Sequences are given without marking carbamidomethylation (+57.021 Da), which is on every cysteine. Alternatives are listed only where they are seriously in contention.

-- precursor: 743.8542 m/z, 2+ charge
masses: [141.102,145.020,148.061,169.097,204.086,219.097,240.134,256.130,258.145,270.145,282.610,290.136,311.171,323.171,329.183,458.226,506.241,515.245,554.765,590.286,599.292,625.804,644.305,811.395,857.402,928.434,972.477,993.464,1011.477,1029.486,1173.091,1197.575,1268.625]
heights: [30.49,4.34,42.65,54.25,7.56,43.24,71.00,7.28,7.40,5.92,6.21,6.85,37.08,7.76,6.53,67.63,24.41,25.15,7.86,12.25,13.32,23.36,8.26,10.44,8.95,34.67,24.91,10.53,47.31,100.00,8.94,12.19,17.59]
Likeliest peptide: KEEPASGSAATPAAAE (prob. 0.90)
Theoretical neutral mass: 1485.6947 Da | Mass error: -0.6 ppm | Matched intensity: 88% | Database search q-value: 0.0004 | Protein: Myristoylated alanine-rich C-kinase substrate (Marcks, P26645) | Residues: 69-84
What each peak is:
internal PA-CO	141.102
y1	148.061
internal PA	169.097
y2	219.097
b2-H2O	240.134
internal PAS	256.130
b2	258.145
internal ATP	270.145
y3	290.136
internal PAAA	311.171
y5	458.226
b11-H2O²⁺	506.241
b11²⁺	515.245
b12-H2O²⁺	554.765
b13-H2O²⁺	590.286
b13²⁺	599.292
b14-H2O²⁺	625.804
b9	857.402
b10	928.434
b11-H2O	1011.477
b11	1029.486
b13	1197.575
b14	1268.625

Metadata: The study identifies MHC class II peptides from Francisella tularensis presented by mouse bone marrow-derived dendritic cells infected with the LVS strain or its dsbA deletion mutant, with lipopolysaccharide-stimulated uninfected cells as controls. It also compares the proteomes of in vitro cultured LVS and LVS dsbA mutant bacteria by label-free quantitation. MHC-II (I-Ab) complexes were immunoprecipitated with Y-3P antibody, acid-eluted and cleaned by SCX and C18 solid-phase extraction. Bacterial pellets were lysed in SDC and digested with Lys-C/trypsin. Nano-LC C18 reversed phase with positive-mode HCD DDA on a Q Exactive. No protease was added before measurement. The mass spectrometer was Q Exactive.